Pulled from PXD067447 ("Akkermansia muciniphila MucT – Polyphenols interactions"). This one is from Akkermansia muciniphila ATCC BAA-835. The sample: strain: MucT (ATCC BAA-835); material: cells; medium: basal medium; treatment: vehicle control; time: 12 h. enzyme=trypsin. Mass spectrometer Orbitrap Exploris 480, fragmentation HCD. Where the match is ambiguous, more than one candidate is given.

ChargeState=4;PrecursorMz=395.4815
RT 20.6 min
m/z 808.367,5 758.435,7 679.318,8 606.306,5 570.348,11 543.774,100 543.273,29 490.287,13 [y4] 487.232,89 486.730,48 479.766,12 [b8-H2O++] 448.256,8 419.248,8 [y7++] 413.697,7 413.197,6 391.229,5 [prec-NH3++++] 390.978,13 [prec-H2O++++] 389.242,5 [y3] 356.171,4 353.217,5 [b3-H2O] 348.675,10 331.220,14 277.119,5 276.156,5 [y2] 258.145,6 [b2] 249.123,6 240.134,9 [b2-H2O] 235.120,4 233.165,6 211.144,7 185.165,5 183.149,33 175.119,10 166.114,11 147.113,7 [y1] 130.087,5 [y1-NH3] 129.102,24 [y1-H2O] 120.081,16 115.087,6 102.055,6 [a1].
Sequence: EKLGWKPHITLEK
Estimated probability: 0.99
Mods: none; Explained intensity: 21%; Bond coverage: 6 of 12; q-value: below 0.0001; From protein: UDP-glucuronate decarboxylase (Amuc_1726, B2UMI8); Position in protein: 285-297; Protein's organism: Akkermansia muciniphila; Measured neutral mass: 1577.897 Da; Order not fixed by the main ion series: E1-K2, L3-K6, P7-I9